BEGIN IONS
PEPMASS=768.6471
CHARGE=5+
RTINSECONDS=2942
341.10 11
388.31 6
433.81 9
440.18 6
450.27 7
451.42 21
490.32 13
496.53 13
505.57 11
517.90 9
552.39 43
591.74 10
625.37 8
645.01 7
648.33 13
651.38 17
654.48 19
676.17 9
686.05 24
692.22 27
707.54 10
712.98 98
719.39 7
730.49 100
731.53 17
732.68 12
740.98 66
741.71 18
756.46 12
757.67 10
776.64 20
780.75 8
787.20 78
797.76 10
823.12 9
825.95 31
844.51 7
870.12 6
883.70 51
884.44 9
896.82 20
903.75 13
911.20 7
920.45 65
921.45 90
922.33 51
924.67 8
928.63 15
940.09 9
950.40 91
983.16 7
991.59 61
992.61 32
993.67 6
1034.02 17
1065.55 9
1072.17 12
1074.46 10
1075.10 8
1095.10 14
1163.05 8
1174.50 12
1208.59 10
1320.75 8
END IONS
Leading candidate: (tmtpro)-K(tmtpro)ESK(tmtpro)EEETSIDVAGK(tmtpro)PNEVTK(tmtpro) [confident]
PTMs: a TMTpro tag on the N-terminus, a TMTpro tag on K1, a TMTpro tag on K4, a TMTpro tag on K15 and a TMTpro tag on K21
Elemental formula: C137[13C]35H289N31[15N]10O54
Calculated monoisotopic mass: 3838.2006 Da
Error: -0.4 ppm
Explained intensity: 50%
Bond coverage: 13 of 20
Organism: Homo sapiens
Measured neutral mass: 3838.199 Da
Order taken from the database: K1-E2, S3-E5, T8-S9, P16-E18
Peak annotations: {"433.81": "b2^2", "451.42": "y1", "496.53": "y6^2", "552.39": "y2", "651.38": "y3", "692.22": "b10^3", "730.49": "b11^3", "740.98": "y8^2", "776.64": "y9^2", "787.20": "b13^3", "825.95": "y10^2", "883.70": "y11^2", "940.09": "y12^2", "950.40": "b15^3", "991.59": "y6", "992.61": "y6 M+1", "1034.02": "y14^2", "1095.10": "b11^2", "1163.05": "y16^2", "1208.59": "b14^2"}

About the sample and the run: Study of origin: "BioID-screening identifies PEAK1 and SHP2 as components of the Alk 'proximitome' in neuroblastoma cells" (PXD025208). Sample species: Homo sapiens. Proteolysis was carried out with trypsin. The mass spectrometer used was Orbitrap Fusion Lumos, with CID as the fragmentation method. MS2 resolution: low (0.5 m/z tolerance).